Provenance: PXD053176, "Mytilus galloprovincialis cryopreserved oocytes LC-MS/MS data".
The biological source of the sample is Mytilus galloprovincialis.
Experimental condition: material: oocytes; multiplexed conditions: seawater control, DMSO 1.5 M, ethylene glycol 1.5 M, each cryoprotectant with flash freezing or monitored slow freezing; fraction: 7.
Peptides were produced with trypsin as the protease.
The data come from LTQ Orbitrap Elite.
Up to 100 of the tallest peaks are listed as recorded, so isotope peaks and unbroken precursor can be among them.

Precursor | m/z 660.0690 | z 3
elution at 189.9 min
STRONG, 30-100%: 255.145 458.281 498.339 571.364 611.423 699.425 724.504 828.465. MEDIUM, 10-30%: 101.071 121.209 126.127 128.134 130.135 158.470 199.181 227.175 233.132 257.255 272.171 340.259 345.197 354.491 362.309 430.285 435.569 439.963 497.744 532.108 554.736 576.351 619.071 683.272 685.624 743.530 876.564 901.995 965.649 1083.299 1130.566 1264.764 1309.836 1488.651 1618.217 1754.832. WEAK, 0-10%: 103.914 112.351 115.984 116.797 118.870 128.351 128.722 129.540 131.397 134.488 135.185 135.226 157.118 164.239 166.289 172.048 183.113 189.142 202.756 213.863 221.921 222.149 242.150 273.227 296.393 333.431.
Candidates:
- (tmt)-DLIQENAGALLIILPR (firm)
Modified residues: a TMT 6/10/11-plex tag on the N-terminus
Calculated mass: 1977.1826 Da
Mass error: +1.3 ppm
Explained intensity: 51%
Species: Mytilus galloprovincialis
Measured neutral mass: 1977.185 Da
Order taken from the database: N6-A7, G8-L10, P15-R16
Fragment assignments:
| m/z | ion |
|---|---|
| 571.36 | b3 |
| 458.28 | b2 |
| 699.43 | b4 |
| 724.50 | y6 |
| 255.15 | y2-NH3 |
| 828.47 | b5 |
| 611.42 | y5 |
| 498.34 | y4 |
| 199.18 | internal-LI-CO |
| 227.18 | internal-LI |
| 345.20 | b1 |
| 965.65 | y9 |
| 430.29 | a2 |
| 126.13 | reporter |
| 272.17 | y2 |
| 130.14 | reporter |
| 340.26 | internal-LLI |
| 101.07 | immonium Q |
| 128.13 | reporter |
| 242.15 | internal-IQ |